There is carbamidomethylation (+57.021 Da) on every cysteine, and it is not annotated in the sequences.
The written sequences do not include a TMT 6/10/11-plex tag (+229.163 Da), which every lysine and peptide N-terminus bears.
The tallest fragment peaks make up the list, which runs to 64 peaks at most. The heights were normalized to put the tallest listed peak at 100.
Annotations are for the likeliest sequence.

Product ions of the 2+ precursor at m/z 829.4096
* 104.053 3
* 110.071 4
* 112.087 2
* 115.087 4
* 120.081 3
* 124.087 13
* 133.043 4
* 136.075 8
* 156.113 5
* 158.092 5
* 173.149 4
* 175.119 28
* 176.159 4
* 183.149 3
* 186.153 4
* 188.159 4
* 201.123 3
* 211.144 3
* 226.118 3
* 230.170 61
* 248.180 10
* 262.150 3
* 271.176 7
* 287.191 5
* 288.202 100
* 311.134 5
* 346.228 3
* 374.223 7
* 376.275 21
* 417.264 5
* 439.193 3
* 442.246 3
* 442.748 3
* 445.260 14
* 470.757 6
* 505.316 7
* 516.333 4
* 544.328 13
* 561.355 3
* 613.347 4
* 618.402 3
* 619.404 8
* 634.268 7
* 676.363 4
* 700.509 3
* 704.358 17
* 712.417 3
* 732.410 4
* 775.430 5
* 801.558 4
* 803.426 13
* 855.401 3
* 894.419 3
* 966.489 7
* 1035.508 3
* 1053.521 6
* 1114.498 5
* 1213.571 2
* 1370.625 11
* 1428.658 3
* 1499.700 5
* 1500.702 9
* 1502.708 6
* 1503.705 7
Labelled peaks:
mz,ion
175.119,y1
288.202,y2
855.401,y7
1114.498,y9
1213.571,y10
287.191,b1
374.223,b2
445.260,b3
544.328,b4
704.358,b5
803.426,b6
966.489,b7
1053.521,b8
1370.625,b11
158.092,y1-NH3
271.176,y2-NH3
1035.508,b8-H2O
346.228,a2
417.264,a3
516.333,a4
676.363,a5
775.430,a6
104.053,imm(M)
112.087,imm(R-NH3)
133.043,imm(C(cam))
136.075,imm(Y)
230.170,cleaved tag
Likeliest peptide: GSAVCVYSMADIR
P(correct): 90%
Modified residues: only the fixed ones | Elemental formula: C67[13C]4H117N18[15N]O22S2 | Calculated mass: 1656.8167 Da | Intensity explained: 65% | Backbone bonds with an ion: 10 of 12 | Precursor neutral mass: 1656.805 Da | Residues whose order the peaks leave open: M9-D11

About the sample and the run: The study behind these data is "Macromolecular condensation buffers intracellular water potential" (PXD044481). organism=Mus musculus. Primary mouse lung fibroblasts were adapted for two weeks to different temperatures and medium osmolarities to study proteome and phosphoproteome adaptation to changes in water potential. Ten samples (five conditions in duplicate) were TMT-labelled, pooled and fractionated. Proteins were digested with trypsin. Recorded with HCD fragmentation (instrument: Q Exactive).